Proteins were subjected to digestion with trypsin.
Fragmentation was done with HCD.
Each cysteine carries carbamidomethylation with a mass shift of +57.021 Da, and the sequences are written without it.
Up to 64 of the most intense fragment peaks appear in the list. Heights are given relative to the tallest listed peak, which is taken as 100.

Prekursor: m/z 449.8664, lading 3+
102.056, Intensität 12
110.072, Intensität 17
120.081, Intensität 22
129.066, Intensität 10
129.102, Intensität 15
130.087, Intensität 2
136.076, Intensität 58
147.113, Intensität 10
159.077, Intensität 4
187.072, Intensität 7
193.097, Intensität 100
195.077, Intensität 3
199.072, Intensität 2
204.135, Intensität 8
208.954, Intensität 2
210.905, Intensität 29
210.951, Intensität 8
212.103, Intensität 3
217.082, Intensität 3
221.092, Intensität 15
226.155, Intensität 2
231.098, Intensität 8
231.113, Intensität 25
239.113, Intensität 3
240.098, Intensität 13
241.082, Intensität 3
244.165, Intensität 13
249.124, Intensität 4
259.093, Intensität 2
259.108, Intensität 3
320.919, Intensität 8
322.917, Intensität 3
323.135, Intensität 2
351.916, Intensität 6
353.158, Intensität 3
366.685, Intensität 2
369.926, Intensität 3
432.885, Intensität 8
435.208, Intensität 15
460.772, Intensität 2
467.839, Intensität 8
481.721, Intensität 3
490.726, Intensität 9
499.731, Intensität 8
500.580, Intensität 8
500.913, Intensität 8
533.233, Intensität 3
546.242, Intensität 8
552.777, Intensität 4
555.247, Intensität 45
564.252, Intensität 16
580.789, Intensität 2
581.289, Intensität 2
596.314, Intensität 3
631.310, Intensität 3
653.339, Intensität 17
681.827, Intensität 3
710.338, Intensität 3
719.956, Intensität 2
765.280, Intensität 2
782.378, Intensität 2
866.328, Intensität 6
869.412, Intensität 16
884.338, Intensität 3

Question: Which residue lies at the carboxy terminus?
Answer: That is lysine (K).

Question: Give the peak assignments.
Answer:
m/z 193.097: a2
m/z 136.076: Imm-Y
m/z 555.247: y10-H2O^2
m/z 653.339: y6
m/z 110.072: Imm-H
m/z 869.412: y8
m/z 564.252: y10^2
m/z 129.102: y1-H2O
m/z 221.092: b2
m/z 435.208: y8^2
m/z 244.165: y2
m/z 102.056: Imm-E
m/z 147.113: y1
m/z 490.726: y9-H2O^2
m/z 499.731: y9^2
m/z 231.098: int. EE-CO
m/z 187.072: int. EG
m/z 159.077: int. EG-CO
m/z 596.314: y5
m/z 241.082: int. EE-H2O
m/z 217.082: int. ES
m/z 353.158: int. HNT
m/z 130.087: y1-NH3
m/z 259.093: int. EE
m/z 226.155: y2-H2O
m/z 199.072: int. ES-H2O
m/z 782.378: y7

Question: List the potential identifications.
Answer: GYEESEGHNTPK (99%)

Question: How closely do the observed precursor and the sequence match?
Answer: The error is +2.6 ppm relative to the theoretical m/z of 449.8652.